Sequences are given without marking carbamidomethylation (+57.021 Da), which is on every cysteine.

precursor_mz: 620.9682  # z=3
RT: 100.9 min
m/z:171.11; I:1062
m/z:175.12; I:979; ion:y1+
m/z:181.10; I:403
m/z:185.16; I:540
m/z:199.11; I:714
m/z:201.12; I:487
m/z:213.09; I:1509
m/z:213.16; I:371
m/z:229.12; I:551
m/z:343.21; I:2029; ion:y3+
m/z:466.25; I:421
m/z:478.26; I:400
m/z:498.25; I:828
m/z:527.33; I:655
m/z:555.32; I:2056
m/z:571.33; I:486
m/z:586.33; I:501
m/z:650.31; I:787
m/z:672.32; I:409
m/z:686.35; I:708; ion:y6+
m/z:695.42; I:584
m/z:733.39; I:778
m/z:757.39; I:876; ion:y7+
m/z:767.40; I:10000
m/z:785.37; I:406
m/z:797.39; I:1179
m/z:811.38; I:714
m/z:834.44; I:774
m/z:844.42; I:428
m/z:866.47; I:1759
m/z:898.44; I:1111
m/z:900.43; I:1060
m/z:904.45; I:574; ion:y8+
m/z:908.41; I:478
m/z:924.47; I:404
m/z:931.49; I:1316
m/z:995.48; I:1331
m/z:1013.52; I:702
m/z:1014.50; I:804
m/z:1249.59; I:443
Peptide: GHNFTLN(deam)ATFADIDPAR - 50%; alternatively GHN(deam)FTLNATFADIDPAR - 35%
Positional isomers that this scan does not fully resolve.
Protein: Intracellular protease/amidase/DJ-1/PfpI family (Rmet_0310, Q1LRN0)
Protein positions: 80-96
Neutral mass: 1859.883 Da

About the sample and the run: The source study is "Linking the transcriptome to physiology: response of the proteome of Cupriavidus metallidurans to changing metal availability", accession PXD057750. The analysed material came from Cupriavidus metallidurans CH34. Sample details: medium: Tris-buffered mineral salt medium with sodium gluconate. Proteins were proteolysed with trypsin. The measurements used Orbitrap Exploris 480 as the mass spectrometer and HCD for fragmentation.